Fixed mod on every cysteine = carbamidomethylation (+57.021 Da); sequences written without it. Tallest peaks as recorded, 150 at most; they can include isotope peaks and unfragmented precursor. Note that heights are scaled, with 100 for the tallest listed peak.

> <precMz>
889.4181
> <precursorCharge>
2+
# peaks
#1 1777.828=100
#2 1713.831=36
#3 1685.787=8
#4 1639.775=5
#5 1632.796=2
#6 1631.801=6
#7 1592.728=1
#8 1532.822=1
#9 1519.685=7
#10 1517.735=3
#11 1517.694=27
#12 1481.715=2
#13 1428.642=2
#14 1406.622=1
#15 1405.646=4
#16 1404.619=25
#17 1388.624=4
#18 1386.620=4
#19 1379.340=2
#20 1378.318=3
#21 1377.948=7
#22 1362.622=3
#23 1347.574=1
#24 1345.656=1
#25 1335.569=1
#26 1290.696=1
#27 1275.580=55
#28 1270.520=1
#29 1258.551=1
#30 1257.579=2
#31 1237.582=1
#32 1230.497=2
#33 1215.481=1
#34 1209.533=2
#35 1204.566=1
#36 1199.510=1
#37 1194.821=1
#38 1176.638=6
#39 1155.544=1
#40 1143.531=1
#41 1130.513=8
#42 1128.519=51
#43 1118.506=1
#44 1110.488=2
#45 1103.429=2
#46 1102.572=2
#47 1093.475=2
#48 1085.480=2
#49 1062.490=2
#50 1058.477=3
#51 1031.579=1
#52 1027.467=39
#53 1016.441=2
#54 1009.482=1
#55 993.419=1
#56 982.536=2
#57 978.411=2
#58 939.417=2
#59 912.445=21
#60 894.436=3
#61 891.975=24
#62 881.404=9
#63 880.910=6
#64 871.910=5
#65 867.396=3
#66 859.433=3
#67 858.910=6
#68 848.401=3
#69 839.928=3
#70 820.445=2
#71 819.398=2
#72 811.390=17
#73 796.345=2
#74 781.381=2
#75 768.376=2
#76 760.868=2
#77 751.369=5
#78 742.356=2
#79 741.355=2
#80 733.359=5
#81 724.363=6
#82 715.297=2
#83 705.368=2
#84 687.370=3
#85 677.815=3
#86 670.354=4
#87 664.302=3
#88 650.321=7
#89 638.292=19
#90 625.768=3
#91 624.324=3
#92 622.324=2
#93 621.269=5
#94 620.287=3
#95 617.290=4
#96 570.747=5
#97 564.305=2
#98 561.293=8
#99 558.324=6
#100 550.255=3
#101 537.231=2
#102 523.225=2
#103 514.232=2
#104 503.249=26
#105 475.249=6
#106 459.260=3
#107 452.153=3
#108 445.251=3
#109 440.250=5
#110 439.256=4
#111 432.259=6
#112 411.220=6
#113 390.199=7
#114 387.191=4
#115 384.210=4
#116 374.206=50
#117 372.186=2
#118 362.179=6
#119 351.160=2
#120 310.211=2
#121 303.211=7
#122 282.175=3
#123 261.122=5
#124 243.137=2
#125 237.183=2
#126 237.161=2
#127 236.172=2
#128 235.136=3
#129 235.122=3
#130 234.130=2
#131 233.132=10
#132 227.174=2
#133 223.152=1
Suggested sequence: M(ox)LLEFTDTSYEEKR 99%
Calculated monoisotopic mass: 1776.8240 Da
Precursor error: -1.3 ppm
Bond coverage: 11 of 13
Organism: Mus musculus
Neutral mass: 1776.822 Da
Order taken from the database: M1-L2, K13-R14
Marked peaks: LL internal 227.174 | a(2) 233.132 | b(2) 261.122 | y(2) 303.211 | b(3)-64 310.211 | LEF-18 internal 372.186 | b(3) 374.206 | LEF internal 390.199 | y(3) 432.259 | b(4) 503.249 | y(8)^2 514.232 | y(4) 561.293 | a(5) 622.324 | y(10)^2 638.292 | b(5) 650.321 | b(6)-64 687.370 | y(5) 724.363 | b(6)-18 733.359 | b(6) 751.369 | y(6) 811.390 | b(7)-18 848.401 | parent-17^2 880.910 | parent-17^2 M+1 881.404 | y(7)-18 894.436 | y(7) 912.445 | y(8) 1027.467 | y(9)-18 1110.488 | y(9) 1128.519 | b(10)-18 1199.510 | y(10)-18 1257.579 | y(10)-17 1258.551 | y(10) 1275.580 | y(11)-18 1386.620 | y(11) 1404.619 | y(12) 1517.694 | parent 1777.828

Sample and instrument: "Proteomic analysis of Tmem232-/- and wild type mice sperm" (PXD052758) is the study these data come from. The sample comes from Mus musculus. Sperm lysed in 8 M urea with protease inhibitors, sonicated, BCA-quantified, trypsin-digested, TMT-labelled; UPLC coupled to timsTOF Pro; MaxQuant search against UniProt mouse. Sample details: material: sperm from caudal epididymis; time: 8 weeks old; multiplexed genotypes: Tmem232 knockout and wild type. The peptides result from digestion with trypsin. Instrument: timsTOF Pro. The peak lists were processed by MaxQuant, which moves fragments of known charge to their 1+ m/z.